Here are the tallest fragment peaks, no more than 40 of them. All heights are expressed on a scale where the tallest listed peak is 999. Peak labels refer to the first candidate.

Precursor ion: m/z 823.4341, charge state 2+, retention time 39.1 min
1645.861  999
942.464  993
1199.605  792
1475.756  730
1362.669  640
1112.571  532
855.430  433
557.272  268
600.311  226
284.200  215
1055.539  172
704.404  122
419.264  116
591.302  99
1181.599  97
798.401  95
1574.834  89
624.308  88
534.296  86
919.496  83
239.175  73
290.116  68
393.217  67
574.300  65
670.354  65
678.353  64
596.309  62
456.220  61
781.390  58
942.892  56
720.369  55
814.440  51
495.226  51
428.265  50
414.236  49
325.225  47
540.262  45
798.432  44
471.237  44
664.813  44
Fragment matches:
mz,ion
456.220,y4
557.272,y5 +T
670.354,y6 +I
798.401,y7 +Q
855.430,y8 +G
942.464,y9 +S
1055.539,y10 +I
1112.571,y11 +G
1199.605,y12 +S
600.311,y12 2+
1362.669,y13 +Y
1475.756,y14 +L
1574.834,y15 +V
284.200,b3 +AVL
534.296,b5 +YS
591.302,b6 +G
704.404,b7 +I
781.390,y7-NH3
1181.599,y12-H2O
814.440,precursor-H2O 2+
1645.861,precursor
Possible identities:
1. AVLYSGISGQITHGDK (99%)
PTMs: none | Chemical formula: C72H116N20O24 | Matched intensity: 85% | Backbone bonds with an ion: 12 of 15 | Precursor neutral mass: 1644.854 Da | Order taken from the database: H13-K16

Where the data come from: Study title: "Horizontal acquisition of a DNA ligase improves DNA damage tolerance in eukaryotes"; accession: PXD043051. Taxon: Adineta vaga. Recorded for this sample: material: whole animal soluble protein extract. enzyme=trypsin. The spectra were recorded on timsTOF Pro.